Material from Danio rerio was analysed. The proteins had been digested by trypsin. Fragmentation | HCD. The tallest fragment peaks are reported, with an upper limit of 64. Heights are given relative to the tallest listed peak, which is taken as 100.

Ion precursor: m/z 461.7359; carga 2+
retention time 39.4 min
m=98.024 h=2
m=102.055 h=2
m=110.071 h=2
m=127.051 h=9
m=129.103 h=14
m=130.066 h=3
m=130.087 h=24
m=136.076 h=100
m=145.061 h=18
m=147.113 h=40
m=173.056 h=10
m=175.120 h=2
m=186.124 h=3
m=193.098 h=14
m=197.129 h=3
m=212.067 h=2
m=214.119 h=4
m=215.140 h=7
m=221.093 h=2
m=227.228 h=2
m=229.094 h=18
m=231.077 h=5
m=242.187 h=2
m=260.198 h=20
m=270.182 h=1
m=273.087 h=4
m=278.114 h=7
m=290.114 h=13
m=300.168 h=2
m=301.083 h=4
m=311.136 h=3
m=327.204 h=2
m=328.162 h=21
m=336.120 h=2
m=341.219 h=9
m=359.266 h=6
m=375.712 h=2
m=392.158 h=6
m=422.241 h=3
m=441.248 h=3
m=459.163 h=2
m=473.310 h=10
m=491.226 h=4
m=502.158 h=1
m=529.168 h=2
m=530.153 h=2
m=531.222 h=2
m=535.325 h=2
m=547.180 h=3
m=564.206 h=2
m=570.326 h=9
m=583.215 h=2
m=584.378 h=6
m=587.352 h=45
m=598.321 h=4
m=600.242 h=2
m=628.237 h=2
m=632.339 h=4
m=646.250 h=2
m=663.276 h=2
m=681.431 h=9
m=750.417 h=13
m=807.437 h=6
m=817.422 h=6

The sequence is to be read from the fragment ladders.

The precursor at m/z 461.7359, charge 2+, has a neutral mass of 921.457 Da.

y series, C-terminal end first, starting from the mass of water plus a proton (19.018):
y1 147.113: +128.095 = K
y2 260.198: +113.085 = L/I
y3 359.266: +99.068 = V
y4 473.310: +114.044 = N
y5 587.352: +114.042 = N
y6 750.417: +163.065 = Y
y7 807.437: +57.020 = G
Whole peptide (MH+) minus the last y ion: 115.03 = D

b ladder, starting at 1.007 for a proton, read from the N-terminus:
b2 173.056: +172.049 = maybe D + G; order not shown
b3 336.120: +163.064 = Y
b5 564.206: +228.086 = maybe M + P, or N + N; order not shown
b6 663.276: +99.070 = V
Step from the final b ion to the whole peptide (MH+ - H2O): 241.18 = maybe K + L/I; order not shown

This spectrum was matched to DGYNNVIK, which has a computed mass of 921.456 Da. The masses do not tell L from I, so that choice is not read from the ladders.

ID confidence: 99%
Fragment ions:
y1-18: 129.10
y1-17: 130.09
imm. Y: 136.08
a2: 145.06
y1: 147.11
b2: 173.06
internal-NV-28: 186.12
internal-GY-28: 193.10
internal-NV: 214.12
internal-GY: 221.09
internal-NN: 229.09
y2-18: 242.19
y2: 260.20
internal-YN: 278.11
internal-NVI: 327.20
internal-NNV: 328.16
b3: 336.12
y3: 359.27
y6^2: 375.71
internal-YNN: 392.16
internal-NNVI: 441.25
y4: 473.31
internal-YNNV: 491.23
b5-17: 547.18
b5: 564.21
y5-17: 570.33
y5: 587.35
b6-17: 646.25
b6: 663.28
y6: 750.42
y7: 807.44